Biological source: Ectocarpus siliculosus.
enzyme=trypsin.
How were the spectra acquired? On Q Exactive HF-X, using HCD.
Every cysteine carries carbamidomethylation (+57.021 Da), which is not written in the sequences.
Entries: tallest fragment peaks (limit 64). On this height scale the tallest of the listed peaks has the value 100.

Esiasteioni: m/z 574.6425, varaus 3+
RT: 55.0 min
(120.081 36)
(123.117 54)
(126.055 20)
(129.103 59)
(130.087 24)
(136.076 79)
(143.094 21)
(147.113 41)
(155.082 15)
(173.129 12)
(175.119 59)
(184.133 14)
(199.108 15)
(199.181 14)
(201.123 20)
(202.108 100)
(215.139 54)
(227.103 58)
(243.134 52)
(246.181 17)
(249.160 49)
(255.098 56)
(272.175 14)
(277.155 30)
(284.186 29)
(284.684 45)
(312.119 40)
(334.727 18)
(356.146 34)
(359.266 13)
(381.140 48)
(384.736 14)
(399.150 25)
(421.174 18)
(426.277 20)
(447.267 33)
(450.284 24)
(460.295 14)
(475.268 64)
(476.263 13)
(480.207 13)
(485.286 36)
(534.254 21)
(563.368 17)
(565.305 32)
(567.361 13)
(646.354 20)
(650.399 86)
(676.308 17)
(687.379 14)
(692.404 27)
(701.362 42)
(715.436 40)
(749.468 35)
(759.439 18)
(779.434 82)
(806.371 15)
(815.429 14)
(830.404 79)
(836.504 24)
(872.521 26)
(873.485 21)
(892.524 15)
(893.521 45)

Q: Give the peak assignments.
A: 147.113 [y1], 246.181 [y2], 359.266 [y3], 692.404 [y6], 779.434 [y7], 892.524 [y8], 475.268 [b4], 701.362 [b6], 830.404 [b7], 129.103 [y1-H2O], 130.087 [y1-NH3], 715.436 [y7-CH4SO], 120.081 [b2-H2O++], 356.146 [internal PEE], 421.174 [internal SSM(+15.99)V]

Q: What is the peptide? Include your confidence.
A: KQFAPEEISSM(+15.99)VLVK
Match confidence: very high, 99%

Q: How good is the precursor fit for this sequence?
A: The mass error is -0.7 ppm, as the calculated m/z is 574.6429.

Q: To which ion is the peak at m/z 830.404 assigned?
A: At m/z 830.404: b7, corresponding to the first 7 residues (KQFAPEE), charge 1+.